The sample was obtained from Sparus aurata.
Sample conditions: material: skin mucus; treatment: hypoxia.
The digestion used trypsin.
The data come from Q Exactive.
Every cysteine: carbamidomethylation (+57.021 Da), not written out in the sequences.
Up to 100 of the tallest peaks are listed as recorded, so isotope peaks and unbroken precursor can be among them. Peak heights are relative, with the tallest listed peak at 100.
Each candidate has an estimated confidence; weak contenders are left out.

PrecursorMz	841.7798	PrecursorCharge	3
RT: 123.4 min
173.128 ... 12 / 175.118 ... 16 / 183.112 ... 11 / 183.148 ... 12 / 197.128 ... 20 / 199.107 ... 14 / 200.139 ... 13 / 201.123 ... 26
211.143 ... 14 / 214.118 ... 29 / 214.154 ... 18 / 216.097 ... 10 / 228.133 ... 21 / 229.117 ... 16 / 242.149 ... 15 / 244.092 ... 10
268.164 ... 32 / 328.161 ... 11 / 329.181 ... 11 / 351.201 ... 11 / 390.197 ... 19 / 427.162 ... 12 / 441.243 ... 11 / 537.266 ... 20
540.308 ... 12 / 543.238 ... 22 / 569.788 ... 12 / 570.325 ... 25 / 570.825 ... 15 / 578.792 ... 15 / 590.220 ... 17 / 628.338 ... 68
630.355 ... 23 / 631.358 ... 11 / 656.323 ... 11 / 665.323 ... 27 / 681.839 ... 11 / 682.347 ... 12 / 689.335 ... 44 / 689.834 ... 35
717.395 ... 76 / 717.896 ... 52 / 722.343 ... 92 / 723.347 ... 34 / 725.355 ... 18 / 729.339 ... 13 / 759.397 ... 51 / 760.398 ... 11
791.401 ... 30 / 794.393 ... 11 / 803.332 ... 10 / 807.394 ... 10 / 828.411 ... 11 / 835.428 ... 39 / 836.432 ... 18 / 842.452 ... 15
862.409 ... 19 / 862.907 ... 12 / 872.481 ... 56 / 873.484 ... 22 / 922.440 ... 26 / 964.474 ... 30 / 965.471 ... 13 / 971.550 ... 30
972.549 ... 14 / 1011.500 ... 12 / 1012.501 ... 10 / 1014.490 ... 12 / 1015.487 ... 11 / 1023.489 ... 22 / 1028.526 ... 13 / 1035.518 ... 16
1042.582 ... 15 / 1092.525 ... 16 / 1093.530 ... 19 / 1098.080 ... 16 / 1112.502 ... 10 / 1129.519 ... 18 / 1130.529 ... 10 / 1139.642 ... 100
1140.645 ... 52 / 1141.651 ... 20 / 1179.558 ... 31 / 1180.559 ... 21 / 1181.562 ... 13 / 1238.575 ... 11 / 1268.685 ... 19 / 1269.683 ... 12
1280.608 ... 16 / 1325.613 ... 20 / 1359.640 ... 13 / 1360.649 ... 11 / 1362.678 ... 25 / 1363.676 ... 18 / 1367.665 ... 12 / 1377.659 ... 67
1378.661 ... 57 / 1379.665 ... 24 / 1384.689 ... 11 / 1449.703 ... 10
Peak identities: y6 at 630.355, y7 +E at 759.397, y8 +I at 872.481, y9 +V at 971.550, y10 +A at 1042.582, y11 +P at 1139.642, y11^2+ at 570.325, y12 +E at 1268.685, y20^2+ at 1098.080, b2 +QL at 242.149, b3 +S at 329.181, b9 at 1028.526, b10^2+ +Q at 578.792, b11^2+ +V at 628.338, b12 +E at 1384.689, b9-NH3 at 1011.500, b10-H2O^2+ at 569.788, b12-NH3 at 1367.665, a2 at 214.154, PAV internal at 268.164, y11^2+ isotope at 570.825, y6 isotope at 631.358, y7 isotope at 760.398, y8 isotope at 873.484, y9 isotope at 972.549, b9-NH3 isotope at 1012.501, y11 isotope at 1140.645, y11 2nd isotope at 1141.651, y12 isotope at 1269.683
Leading candidate: QLSVKEDLDQVEPAVIEAQNAVK
Estimated probability: 0.99
Mods: none
Calculated monoisotopic mass: 2522.3228 Da
Share of listed intensity explained: 32%
Bonds covered: 11 of 22
Stretches of unproven order: Q1-L2, V4-D9, A18-K23